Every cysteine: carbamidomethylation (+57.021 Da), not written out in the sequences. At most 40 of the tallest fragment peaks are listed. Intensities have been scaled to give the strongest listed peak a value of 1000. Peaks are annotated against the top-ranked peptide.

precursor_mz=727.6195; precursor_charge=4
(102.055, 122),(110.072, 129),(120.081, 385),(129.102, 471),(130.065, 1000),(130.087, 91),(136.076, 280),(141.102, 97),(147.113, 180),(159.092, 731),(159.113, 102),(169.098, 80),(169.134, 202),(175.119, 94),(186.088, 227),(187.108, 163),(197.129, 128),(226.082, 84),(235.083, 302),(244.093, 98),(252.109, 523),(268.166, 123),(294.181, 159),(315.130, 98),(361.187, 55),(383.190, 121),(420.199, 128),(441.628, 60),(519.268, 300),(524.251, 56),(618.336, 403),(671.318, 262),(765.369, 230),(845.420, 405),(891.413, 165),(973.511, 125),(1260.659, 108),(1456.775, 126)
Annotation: 102.055 is imm(E), 110.072 is imm(H), 120.081 is imm(F), 129.102 is y1-H2O, 130.087 is y1-NH3, 136.076 is imm(Y), 141.102 is internal-PA-CO, 147.113 is y1, 159.092 is imm(W), 159.113 is internal-SV-CO, 169.098 is internal-PA, 169.134 is internal-PV-CO, 186.088 is internal-AN, 187.108 is internal-SV, 197.129 is internal-PV, 226.082 is internal-NE-H2O, 235.083 is b2-NH3, 244.093 is internal-NE, 252.109 is b2, 268.166 is internal-PAV, 294.181 is y2, 315.130 is internal-ANE, 383.190 is b7++, 420.199 is b4, 519.268 is b5, 618.336 is b6, 765.369 is b7, 845.420 is y7, 973.511 is y8, 1260.659 is y11, 1456.775 is y13
Best hit: NHPAVVM(+15.99)WSVANEPVSSLKPAGYYFK
Reliability: probable
Mods: oxidation on M7 | Molecular formula: C135H199N33O37S | Theoretical neutral mass: 2906.4425 Da | Error: +2.2 ppm | Share of listed intensity explained: 80% | Cleavages seen: 11 of 25 | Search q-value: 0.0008 | Species: Rattus norvegicus | Precursor neutral mass: 2906.449 Da | Order not fixed by the main ion series: N1-H2, P3-A4, W8-E13, P14-V15, S16-L18, P20-Y24

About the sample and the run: The analysed material came from Rattus norvegicus. The peptides result from digestion with trypsin.